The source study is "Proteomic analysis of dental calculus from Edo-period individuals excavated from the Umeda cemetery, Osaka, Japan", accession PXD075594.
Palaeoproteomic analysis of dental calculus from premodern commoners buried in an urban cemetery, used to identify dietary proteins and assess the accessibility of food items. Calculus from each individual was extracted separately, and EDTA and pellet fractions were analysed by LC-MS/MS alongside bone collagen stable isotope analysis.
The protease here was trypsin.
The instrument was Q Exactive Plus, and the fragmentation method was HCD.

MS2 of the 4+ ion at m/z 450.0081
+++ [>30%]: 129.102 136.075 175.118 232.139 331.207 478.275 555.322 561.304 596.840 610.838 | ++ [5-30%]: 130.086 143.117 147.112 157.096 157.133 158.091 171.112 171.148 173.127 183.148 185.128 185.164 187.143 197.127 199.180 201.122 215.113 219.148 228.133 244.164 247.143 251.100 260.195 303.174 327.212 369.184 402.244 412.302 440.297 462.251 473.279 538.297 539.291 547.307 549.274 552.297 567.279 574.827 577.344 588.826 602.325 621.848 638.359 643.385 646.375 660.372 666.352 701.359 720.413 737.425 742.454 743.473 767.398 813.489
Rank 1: RLGIDPDRPTVVFVGR
Confidence: 0.99
Formula: C80H133N25O22; Theoretical neutral mass: 1796.0057 Da; Mass error: -1.3 ppm; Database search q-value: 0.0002; Residues the ladder does not order: R1-G3, P6-D7, P9-T10
What each peak is:
- 129.102: internal VG-CO
- 143.117: internal LG-CO
- 157.096: internal VG
- 158.091: y1-NH3
- 171.112: internal LG
- 173.127: internal TV-CO
- 175.118: y1
- 201.122: internal TV
- 215.113: y2-NH3
- 219.148: internal VF-CO
- 232.139: y2
- 247.143: internal VF
- 327.212: b3
- 331.207: y3
- 369.184: internal PDR
- 412.302: a4
- 440.297: b4
- 462.251: b8^2+
- 478.275: y4
- 538.297: b5-NH3
- 552.297: b10-H2O^2+
- 555.322: b5
- 561.304: b10^2+
- 577.344: y5
- 602.325: b11-NH3^2+
- 610.838: b11^2+
- 621.848: y11^2+
- 660.372: b12^2+
- 666.352: internal PDRPTV
- 767.398: b7